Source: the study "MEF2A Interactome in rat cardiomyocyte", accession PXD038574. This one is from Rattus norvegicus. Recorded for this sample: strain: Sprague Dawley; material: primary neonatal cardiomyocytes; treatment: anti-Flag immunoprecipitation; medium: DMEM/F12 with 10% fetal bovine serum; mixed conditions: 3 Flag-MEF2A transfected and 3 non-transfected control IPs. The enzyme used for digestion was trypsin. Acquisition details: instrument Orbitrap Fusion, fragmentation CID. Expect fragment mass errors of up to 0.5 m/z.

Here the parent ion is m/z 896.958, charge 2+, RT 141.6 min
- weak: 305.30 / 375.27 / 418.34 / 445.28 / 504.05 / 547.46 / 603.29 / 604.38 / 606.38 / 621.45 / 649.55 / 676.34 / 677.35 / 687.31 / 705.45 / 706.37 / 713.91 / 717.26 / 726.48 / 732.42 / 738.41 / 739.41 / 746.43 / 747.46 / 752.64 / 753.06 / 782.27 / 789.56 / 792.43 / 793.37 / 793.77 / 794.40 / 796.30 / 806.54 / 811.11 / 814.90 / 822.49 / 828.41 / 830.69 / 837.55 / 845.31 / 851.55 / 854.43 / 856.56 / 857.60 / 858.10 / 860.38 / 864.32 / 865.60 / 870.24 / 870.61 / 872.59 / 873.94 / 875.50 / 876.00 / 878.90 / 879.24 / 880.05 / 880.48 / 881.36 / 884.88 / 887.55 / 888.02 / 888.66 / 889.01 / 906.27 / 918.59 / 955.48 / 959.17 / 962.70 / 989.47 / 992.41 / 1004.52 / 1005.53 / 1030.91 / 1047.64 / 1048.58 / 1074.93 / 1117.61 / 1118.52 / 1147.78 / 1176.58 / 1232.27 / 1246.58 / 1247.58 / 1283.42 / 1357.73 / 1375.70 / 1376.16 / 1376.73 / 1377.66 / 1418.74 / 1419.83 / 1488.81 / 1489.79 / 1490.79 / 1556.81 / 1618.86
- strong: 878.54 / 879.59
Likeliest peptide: [iTRAQ8plex]-IEELEEEIEAER
Reliability: toss-up
Runners-up: [iTRAQ8plex]-IEELEEELEAER - toss-up
Fragment ions, taking the likeliest candidate: y3 375.27; y6 746.43; y7 875.50; y8 1004.52; y9 1117.61; y10 1246.58; y11 1375.70; b1 418.34; b2 547.46; b3 676.34; b4 789.56; b5 918.59; b6 1047.64; b7 1176.58; b9 1418.74; b10 1489.79; b11 1618.86; y11-H2O 1357.73; precursor-H2O++ 888.02; y6 M+1 747.46; b9 M+1 1419.83; b10 M+1 1490.79